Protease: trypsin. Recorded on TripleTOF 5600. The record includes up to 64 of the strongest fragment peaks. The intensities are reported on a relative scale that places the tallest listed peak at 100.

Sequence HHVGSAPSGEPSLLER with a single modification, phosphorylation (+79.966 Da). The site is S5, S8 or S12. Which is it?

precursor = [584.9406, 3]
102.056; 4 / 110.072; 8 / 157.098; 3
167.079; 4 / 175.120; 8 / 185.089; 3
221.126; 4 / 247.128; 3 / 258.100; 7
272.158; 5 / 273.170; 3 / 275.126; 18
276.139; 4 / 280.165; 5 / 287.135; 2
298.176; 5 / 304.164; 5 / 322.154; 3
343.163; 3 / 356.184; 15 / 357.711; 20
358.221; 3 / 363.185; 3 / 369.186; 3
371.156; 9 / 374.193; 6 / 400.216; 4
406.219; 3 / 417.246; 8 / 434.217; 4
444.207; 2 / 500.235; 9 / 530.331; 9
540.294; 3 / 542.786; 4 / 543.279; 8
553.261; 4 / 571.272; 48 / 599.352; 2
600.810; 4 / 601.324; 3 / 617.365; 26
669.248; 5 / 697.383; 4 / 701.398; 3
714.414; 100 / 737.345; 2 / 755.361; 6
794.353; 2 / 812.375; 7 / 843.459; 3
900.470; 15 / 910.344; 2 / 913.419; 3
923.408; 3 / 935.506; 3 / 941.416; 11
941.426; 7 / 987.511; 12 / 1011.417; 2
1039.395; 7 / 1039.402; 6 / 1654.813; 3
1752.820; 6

What is seen for y10^2 at 542.786, b6 at 669.248 and y9 at 987.511 fits S5 and does not fit S8. The signal assigned to y6^2 at 357.711, y5 at 617.365 and y6 at 714.414 is compatible with S5 and not with S12. With the modification at S5, the peptide reads HHVGS[+79.9663]APSGEPSLLER.

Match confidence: near certain, 99%
Peak labels:
y1 175.120
y2 304.164
y3 417.246
y4 530.331
y5 617.365
y6 714.414
y6^2 357.711
y7 843.459
y8 900.470
y9 987.511
y10^2 542.786
b2 275.126
b3 374.193
b6 669.248
b10 1039.402
y2-17 287.135
y3-17 400.216
y5-18 599.352
y6-17 697.383
b3-18 356.184
b5-98 500.235
b6-98 571.272
b8-98 755.361
b9-98 812.375
b10-98 941.426
a2 247.128
precursor 1752.820
internal VG 157.098
internal PSL-18 280.165
internal PSL 298.176
internal PSGE 371.156
Imm-E 102.056
Imm-H 110.072